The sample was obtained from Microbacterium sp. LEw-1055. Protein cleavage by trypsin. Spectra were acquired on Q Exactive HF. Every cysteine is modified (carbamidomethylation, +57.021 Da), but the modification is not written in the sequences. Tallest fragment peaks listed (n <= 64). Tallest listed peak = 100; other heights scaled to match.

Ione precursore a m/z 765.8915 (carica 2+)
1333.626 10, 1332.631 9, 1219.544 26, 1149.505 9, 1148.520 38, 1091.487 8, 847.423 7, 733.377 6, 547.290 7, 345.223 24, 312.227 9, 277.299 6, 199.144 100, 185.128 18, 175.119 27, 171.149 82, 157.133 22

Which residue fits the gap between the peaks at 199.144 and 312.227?
The gap comes to 113.083. The residue that fits is leucine or isoleucine (L/I), residue mass 113.084.

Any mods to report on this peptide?
No, nothing to report.

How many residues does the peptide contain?
Its length is 15 residues.

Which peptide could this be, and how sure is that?
VVIAGDENSVSDAVR (secure, 99%)

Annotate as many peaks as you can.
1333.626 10 y13 iso1, 1332.631 9 y13, 1219.544 26 y12, 1149.505 9 ?, 1148.520 38 y11, 1091.487 8 y10, 847.423 7 y8, 733.377 6 y7, 547.290 7 y5, 345.223 24 y3, 312.227 9 b3, 277.299 6 ?, 199.144 100 b2, 185.128 18 int(IA), 175.119 27 y1, 171.149 82 a2, 157.133 22 int(IA-CO)

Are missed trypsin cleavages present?
It has none.

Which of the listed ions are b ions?
b2 and b3.

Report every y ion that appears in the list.
y1, y3, y5, y7, y8, y10, y11, y12 and y13.